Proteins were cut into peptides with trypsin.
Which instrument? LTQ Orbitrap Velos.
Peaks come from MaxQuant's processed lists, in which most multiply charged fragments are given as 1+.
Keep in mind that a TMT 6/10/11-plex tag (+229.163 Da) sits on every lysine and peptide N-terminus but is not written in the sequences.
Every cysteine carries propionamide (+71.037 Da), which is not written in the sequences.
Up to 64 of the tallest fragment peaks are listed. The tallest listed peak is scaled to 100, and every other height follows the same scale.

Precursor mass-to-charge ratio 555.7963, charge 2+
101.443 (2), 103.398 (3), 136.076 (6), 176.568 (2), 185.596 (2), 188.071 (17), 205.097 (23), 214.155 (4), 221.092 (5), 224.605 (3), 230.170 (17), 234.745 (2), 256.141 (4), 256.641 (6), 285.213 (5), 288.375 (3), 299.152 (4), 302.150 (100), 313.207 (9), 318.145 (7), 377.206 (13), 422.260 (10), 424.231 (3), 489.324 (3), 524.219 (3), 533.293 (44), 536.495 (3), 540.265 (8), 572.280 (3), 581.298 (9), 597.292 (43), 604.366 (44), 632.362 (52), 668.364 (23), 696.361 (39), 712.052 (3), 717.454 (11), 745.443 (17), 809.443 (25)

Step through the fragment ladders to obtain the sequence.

Precursor m/z 555.7963 at 2+ works out to 1109.578 Da neutral mass.

b series (read from the N-terminus; start 1.007, a proton):
b1 377.206: +376.199 = M(+15.99) with the terminal +229.16
b2 540.265: +163.059 = Y
b3 597.292: +57.027 = G
b4 696.361: +99.069 = V
b5 809.443: +113.082 = L/I
From the final b ion to the full peptide (MH+, water subtracted): 283.13 = perhaps P + W (order unknown)

That gives M[Oxidation]YGVL[gap 283.13]; these steps do not settle the rest. L stands for leucine or isoleucine, which have the same mass.

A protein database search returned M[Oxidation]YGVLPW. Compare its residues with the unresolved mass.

283.13: PW, 283.132 by calculation
Peptide mass: 1109.578 Da (calculated).

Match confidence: very high
What each peak is: 205.097 is y1+; 302.150 is y2+; 377.206 is b1+; 540.265 is b2+; 597.292 is b3+; 696.361 is b4+; 809.443 is b5+; 533.293 is b3-CH4SO+; 632.362 is b4-CH4SO+; 745.443 is b5-CH4SO+; 668.364 is a4+; 221.092 is int YG; 136.076 is immonium Y; 230.170 is tag ion